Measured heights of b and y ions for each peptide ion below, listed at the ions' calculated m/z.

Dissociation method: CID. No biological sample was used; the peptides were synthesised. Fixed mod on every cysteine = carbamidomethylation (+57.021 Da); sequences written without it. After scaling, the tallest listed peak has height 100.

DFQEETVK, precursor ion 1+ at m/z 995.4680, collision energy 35
(347.229,14.0) [y3], (391.161,10.0) [b3], (476.271,20.0) [y4], (520.204,20.0) [b4], (605.314,13.0) [y5]
(649.246,19.0) [b5], (733.373,16.0) [y6], (750.294,34.0) [b6], (849.362,15.0) [b7], (880.441,100.0) [y7]

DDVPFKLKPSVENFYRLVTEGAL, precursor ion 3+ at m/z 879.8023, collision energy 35
(330.130,4.9) [b3], (389.203,2.5) [y4], (408.219,2.5) [b7^2], (427.182,1.2) [b4], (429.756,1.2) [y8^2]
(472.266,2.5) [b8^2], (490.251,11.1) [y5], (574.251,1.2) [b5], (584.822,1.2) [y10^2], (589.319,2.5) [y6]
(613.843,2.5) [b11^2], (678.364,7.4) [b12^2], (702.403,14.8) [y7], (706.364,3.7) [y12^2], (735.385,19.8) [b13^2]
(799.415,6.2) [y14^2], (808.920,3.7) [b14^2], (815.430,35.8) [b7], (847.941,9.9) [y15^2], (858.504,12.3) [y8]
(890.451,2.5) [b15^2], (911.989,7.4) [y16^2], (943.525,12.3) [b8], (968.531,12.3) [y17^2], (1021.568,11.1) [y9]
(1025.044,19.8) [b17^2], (1032.578,6.2) [y18^2], (1040.578,3.7) [b9], (1074.578,100.0) [b18^2], (1106.112,3.7) [y19^2]
(1125.102,24.7) [b19^2], (1127.609,3.7) [b10], (1154.639,37.0) [y20^2], (1168.636,7.4) [y10], (1189.623,39.5) [b20^2]
(1204.173,2.5) [y21^2], (1218.134,35.8) [b21^2], (1226.678,9.9) [b11], (1253.652,30.9) [b22^2], (1282.679,7.4) [y11]
(1411.722,6.2) [y12]

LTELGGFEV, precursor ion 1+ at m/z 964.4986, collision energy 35
(344.182,6.0) [b3], (394.197,2.0) [y3], (451.219,2.0) [y4], (457.266,5.0) [b4], (508.240,15.0) [y5]
(514.287,6.0) [b5], (571.309,12.0) [b6], (621.324,32.0) [y6], (718.377,62.0) [b7], (750.367,20.0) [y7]
(847.420,100.0) [b8], (851.415,2.0) [y8]

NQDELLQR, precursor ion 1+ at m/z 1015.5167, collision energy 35
(358.136,3.0) [b3], (416.262,2.0) [y3], (487.178,5.0) [b4], (529.346,26.0) [y4], (600.262,4.0) [b5]
(658.388,100.0) [y5], (713.346,4.0) [b6], (773.415,13.0) [y6], (841.405,3.0) [b7], (901.474,3.0) [y7]

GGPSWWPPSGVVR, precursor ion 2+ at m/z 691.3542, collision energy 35
(485.214,13.0) [b5], (542.290,2.0) [y9^2], (614.362,4.0) [y6], (634.333,6.0) [y11^2], (671.294,54.0) [b6]
(711.415,100.0) [y7], (768.346,3.0) [b7], (897.494,49.0) [y8], (1083.573,4.0) [y9], (1207.589,2.0) [b12]

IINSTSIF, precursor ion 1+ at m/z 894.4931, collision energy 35
(279.170,1.4) [y2], (341.218,6.8) [b3], (428.250,5.5) [b4], (467.250,9.6) [y4], (529.298,16.4) [b5]
(554.282,5.5) [y5], (616.330,53.4) [b6], (668.325,11.0) [y6], (729.414,100.0) [b7]